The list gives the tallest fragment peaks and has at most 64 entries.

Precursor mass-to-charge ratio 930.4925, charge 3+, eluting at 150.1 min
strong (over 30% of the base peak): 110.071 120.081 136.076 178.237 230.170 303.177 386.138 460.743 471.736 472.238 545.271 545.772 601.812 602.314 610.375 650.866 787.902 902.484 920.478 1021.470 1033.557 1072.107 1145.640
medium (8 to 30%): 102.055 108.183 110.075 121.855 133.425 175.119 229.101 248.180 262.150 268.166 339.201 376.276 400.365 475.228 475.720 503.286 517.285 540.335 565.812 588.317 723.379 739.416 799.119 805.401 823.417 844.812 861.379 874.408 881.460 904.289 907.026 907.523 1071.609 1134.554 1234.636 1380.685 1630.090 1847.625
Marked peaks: 376.276 y1 +K[+229.1629], 610.375 y3 +FS, 739.416 y4 +E, 902.484 y5 +Y, 540.335 b4, 339.201 b5^2+ +H, 920.478 b7 +QD, 460.743 b7^2+, 1033.557 b8 +L, 517.285 b8^2+, 565.812 b9^2+ +P, 650.866 b11^2+ +LG, 268.166 internal-PLG, 102.055 imm E, 110.071 imm H, 120.081 imm F, 136.076 imm Y, 230.170 cleaved tag
Match: [+229.1629]-PGGVHQDLPLGLMDDIYEFSK[+229.1629]
Conf.: 99%
Precursor error: +1.6 ppm
Explained intensity: 35%
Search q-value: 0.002
Protein match: NADH dehydrogenase [ubiquinone] iron-sulfur protein 2, mitochondrial (NDUFS2, A0ABI7XYQ6)
Location: 296-316
Precursor neutral mass: 2788.456 Da
Residues the ladder does not order: P1-V4, Q6-D7, L10-G11, L12-I16, F19-S20

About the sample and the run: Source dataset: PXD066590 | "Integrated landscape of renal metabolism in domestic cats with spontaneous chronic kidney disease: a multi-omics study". Sample from Felis catus. Recorded for this sample: material: kidney medulla. Proteins were proteolysed with trypsin. The measurements were made on Orbitrap Fusion Lumos.